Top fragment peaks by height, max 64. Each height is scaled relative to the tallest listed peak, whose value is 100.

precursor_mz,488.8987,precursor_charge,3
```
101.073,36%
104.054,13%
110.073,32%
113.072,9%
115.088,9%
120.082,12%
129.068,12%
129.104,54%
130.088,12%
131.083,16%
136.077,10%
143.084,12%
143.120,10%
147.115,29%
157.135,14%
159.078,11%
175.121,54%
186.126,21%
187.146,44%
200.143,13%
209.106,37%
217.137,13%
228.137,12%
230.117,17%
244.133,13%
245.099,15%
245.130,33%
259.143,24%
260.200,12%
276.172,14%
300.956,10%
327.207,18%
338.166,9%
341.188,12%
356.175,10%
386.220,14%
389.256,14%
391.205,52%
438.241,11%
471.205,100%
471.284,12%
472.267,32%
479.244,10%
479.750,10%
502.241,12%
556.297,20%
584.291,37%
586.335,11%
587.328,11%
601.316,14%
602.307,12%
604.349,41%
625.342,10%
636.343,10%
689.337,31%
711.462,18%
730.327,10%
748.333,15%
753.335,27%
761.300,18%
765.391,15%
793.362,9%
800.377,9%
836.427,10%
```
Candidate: HAFDLQSM[Oxidation]QPM[Oxidation]K
How sure: 0.99
Elemental formula: C62H97N17O20S2; Monoisotopic mass: 1463.6537 Da; Explained intensity: 44%; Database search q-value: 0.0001; Precursor neutral mass: 1463.674 Da; Order not fixed by the main ion series: H1-A2, S7-Q9, P10-M11
Annotation: {"b4+": 471.21, "y1-H2O+": 129.10, "y3+": 391.21, "b5+": 584.29, "b2+": 209.11, "imm. Q": 101.07, "imm. H": 110.07, "y6-CH4SO+": 689.34, "y1+": 147.12, "y6+": 753.34, "a5+": 556.30, "y3-CH4SO+": 327.21, "imm. M": 104.05, "y1-NH3+": 130.09, "y4-NH3+": 502.24, "imm. F": 120.08, "y5-CH4SO+": 602.31, "b3+": 356.18, "b3-H2O+": 338.17}

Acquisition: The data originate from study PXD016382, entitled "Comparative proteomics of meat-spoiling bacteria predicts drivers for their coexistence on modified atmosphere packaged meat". Sample conditions: material: bacterial cells; medium: meat simulation medium; time: exponential growth phase. Protease for the digest: trypsin. MS/MS on Q Exactive HF-X, fragmentation by HCD.